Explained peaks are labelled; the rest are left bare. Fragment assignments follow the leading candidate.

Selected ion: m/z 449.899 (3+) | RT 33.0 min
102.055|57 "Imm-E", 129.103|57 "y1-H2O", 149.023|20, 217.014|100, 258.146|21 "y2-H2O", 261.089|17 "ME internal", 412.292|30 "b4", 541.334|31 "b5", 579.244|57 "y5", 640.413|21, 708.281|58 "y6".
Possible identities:
- KALVEVEGDMEK, fairly high, 90%
PTMs: none
Chemical formula: C57H98N14O21S
Calculated monoisotopic mass: 1346.6752 Da
Share of listed intensity explained: 70%
Protein: Elongation factor Ts (tsf, A0A4Y5R3F1)
Residues: 25-36
Protein's organism: Streptococcus mutans

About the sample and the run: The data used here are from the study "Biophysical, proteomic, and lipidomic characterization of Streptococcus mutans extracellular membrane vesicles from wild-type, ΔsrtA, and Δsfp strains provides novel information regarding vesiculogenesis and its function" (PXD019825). Sample organism: Streptococcus mutans serotype C. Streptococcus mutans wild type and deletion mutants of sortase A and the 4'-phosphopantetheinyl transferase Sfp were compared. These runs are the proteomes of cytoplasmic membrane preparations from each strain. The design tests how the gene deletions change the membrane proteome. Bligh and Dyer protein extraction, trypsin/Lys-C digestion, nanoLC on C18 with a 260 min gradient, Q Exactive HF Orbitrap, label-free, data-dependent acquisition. Digestion was done with trypsin. Source instrument: Q Exactive HF.